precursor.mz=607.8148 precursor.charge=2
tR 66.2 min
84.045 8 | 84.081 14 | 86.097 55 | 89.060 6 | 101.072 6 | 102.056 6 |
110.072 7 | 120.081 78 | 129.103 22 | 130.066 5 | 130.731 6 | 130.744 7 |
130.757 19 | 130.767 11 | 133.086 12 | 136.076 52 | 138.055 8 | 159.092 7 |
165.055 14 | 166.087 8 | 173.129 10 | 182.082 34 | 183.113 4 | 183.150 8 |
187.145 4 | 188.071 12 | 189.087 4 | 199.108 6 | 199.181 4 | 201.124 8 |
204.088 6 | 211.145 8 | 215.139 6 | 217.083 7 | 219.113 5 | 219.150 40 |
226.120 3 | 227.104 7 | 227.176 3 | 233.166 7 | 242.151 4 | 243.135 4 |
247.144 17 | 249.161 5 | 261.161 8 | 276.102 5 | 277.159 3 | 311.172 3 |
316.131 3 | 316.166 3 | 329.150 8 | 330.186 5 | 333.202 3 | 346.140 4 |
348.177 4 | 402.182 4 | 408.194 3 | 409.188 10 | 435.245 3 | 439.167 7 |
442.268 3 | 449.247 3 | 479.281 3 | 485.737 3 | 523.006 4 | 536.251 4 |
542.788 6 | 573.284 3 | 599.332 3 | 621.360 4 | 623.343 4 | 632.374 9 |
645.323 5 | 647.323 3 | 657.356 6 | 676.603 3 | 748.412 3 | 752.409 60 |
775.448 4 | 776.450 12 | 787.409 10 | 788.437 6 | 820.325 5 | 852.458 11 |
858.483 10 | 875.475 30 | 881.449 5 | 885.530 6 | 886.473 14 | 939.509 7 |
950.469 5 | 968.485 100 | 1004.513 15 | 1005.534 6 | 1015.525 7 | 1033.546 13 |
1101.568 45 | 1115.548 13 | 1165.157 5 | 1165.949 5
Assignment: VFSEPRAVFY (high)
Formula: C59H83N13O15
Monoisotopic mass: 1213.6132 Da
Precursor mass error: +1.6 ppm
Bonds covered: 7 of 9
Protein match: Serine/threonine-protein kinase N2 (PKN2, Q16513)
Protein's organism: Homo sapiens
Measured neutral mass: 1213.615 Da
Residues whose order the peaks leave open: P5-A7
Peak annotations:
  84.045 Imm-E-H2O
  102.056 Imm-E
  120.081 Imm-F
  136.076 Imm-Y
  182.082 y1+
  189.087 int SE-CO
  199.108 int EP-CO
  217.083 int SE
  219.150 a2+
  227.104 int EP
  247.144 b2+
  316.166 b3-H2O+
  329.150 y2+
  752.409 y6+
  787.409 b7+
  858.483 a8+
  881.449 y7+
  886.473 b8+
  950.469 y8-H2O+
  968.485 y8+
  1033.546 b9+
  1115.548 y9+

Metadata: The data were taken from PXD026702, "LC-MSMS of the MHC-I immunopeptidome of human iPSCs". Sample origin: Homo sapiens. Take into account that no protease digestion was applied to these peptides. Acquired on Q Exactive HF.